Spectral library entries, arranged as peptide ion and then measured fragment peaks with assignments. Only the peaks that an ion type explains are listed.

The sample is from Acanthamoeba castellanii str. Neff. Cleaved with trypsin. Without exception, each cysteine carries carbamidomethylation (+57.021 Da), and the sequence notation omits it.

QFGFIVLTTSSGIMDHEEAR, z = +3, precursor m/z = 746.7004
101.071	97	a1
120.081	810	imm F
175.120	78	y1
185.165	140	internal IV-CO
213.160	146	internal IV
246.156	167	y2
248.139	257	a2
258.126	63	b2-H2O
259.106	75	b2-NH3
276.134	130	b2
318.181	155	internal GFI
333.156	100	b3
352.165	61	internal FGF
375.200	61	y3
417.250	80	internal GFIV
462.213	80	b4-H2O
463.198	327	b4-NH3
504.240	88	y4
575.298	93	b5-H2O
576.285	188	b5-NH3
641.300	467	y5
674.366	192	b6-H2O
756.327	288	y6
787.455	62	b7-H2O
887.366	627	y7
1000.451	180	y8
1057.473	467	y9
1144.506	541	y10
1220.624	62	b12-H2O
1231.538	640	y11
1332.587	649	y12
1415.615	133	y13-H2O
1433.637	999	y13
1546.715	713	y14
1627.774	91	y15-H2O
1758.869	137	y16
1962.972	116	y18
Reliability: secure, 99%

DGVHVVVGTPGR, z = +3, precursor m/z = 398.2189
110.072	303	imm H
131.081	25	internal GT-CO
155.082	41	internal PG
159.077	33	internal GT
171.149	17	internal VV-CO
175.119	271	y1
199.144	19	internal VV
209.140	78	internal VH-CO
215.114	49	y2-NH3
232.140	193	y2
235.130	58	y5-H2O^2
237.135	121	internal VH
294.155	67	internal GVH
311.182	26	y3-H2O
312.166	175	y3-NH3
329.193	999	y3
336.203	75	internal VHV
381.187	84	a4
391.172	38	b4-H2O
393.224	50	internal GVHV
409.183	516	b4
430.240	43	y4
469.251	377	y5-H2O
480.256	251	a5
487.262	337	y5
490.242	55	b5-H2O
508.250	611	b5
568.320	128	y6-H2O
579.323	232	a6
586.331	98	y6
589.303	22	b6-H2O
607.319	324	b6
667.388	93	y7-H2O
706.390	23	b7
763.410	36	b8
766.453	28	y8-H2O
Reliability: secure, 99%

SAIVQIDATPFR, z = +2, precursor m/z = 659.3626
101.071	30	imm Q
120.081	22	imm F
159.077	109	b2
175.119	51	y1
185.130	14	internal AI
185.165	77	internal IV-CO
213.160	48	internal IV
214.154	14	internal QI-CO
242.150	15	internal QI
244.165	23	a3
254.149	19	b3-H2O
272.160	557	b3
341.218	66	internal IVQ
343.234	46	a4
353.220	18	b4-H2O
371.229	125	b4
402.213	73	y3-NH3
419.240	201	y3
456.248	11	internal VQID
471.290	12	a5
481.276	22	b5-H2O
482.266	13	b5-NH3
499.288	53	b5
520.289	104	y4
573.314	16	y5-H2O
591.325	374	y5
612.372	18	b6
688.342	13	y6-H2O
689.329	16	y6-NH3
706.352	629	y6
801.430	13	y7-H2O
819.436	786	y7
929.484	223	y8-H2O
930.471	194	y8-NH3
947.495	999	y8
1028.545	17	y9-H2O
1029.548	21	y9-H2O iso1
1046.563	684	y9
1159.650	61	y10
Reliability: secure, 99%